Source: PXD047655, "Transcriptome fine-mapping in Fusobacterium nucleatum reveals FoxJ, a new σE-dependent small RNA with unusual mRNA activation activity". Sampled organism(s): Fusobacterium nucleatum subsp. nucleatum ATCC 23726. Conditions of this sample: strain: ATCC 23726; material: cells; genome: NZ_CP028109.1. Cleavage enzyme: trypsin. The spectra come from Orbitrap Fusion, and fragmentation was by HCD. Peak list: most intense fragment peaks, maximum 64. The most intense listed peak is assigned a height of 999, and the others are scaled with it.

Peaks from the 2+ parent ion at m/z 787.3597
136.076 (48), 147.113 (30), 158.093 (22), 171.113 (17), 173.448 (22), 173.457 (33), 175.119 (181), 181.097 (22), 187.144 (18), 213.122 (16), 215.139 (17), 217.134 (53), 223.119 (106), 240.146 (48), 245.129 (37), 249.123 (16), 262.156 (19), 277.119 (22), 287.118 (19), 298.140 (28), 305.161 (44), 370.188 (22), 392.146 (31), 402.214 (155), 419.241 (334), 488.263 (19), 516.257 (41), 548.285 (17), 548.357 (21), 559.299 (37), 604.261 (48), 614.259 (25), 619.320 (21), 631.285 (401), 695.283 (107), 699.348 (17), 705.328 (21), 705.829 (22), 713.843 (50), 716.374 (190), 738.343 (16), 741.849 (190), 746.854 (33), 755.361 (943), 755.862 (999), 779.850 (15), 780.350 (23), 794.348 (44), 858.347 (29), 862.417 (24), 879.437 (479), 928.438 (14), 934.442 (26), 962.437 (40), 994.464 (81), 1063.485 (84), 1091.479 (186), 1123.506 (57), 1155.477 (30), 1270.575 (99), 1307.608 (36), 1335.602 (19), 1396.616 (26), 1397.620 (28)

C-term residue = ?
Arginine, R.

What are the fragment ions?
* 755.862 = precursor-CH4SO++ isotope
* 755.361 = precursor-CH4SO++
* 879.437 = y7
* 631.285 = b5-CH4SO
* 419.241 = y3
* 716.374 = y6
* 1091.479 = b9-CH4SO
* 175.119 = y1
* 402.214 = y3-NH3
* 695.283 = b5
* 1270.575 = y10
* 994.464 = y8
* 1123.506 = y9
* 713.843 = y11++
* 136.076 = immonium Y
* 240.146 = b2-CH4SO
* 794.348 = b6-CH4SO
* 305.161 = y2-NH3
* 516.257 = b4-CH4SO
* 962.437 = b8-CH4SO
* 392.146 = int FED
* 1155.477 = b9
* 858.347 = b6
* 298.140 = int PAE
* 862.417 = y7-NH3
* 158.093 = y1-NH3
* 705.829 = y11-NH3++ isotope
* 705.328 = y11-NH3++
* 619.320 = y5
* 1335.602 = b11-CH4SO
* 287.118 = b2-NH3
* 548.285 = y4
* 699.348 = y6-NH3

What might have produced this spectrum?
  M[Oxidation]RFEDYPAEPFR [0.99]

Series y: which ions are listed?
y1, y3, y4, y5, y6, y7, y8, y9, y10 and y11.

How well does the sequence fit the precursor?
The calculated m/z equals 787.3588; accordingly, the error equals +1.1 ppm.

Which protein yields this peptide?
Tyrosine phenol-lyase (tpl, Q8RHM6), residues 1 to 12.

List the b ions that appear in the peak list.
b5, b6 and b9.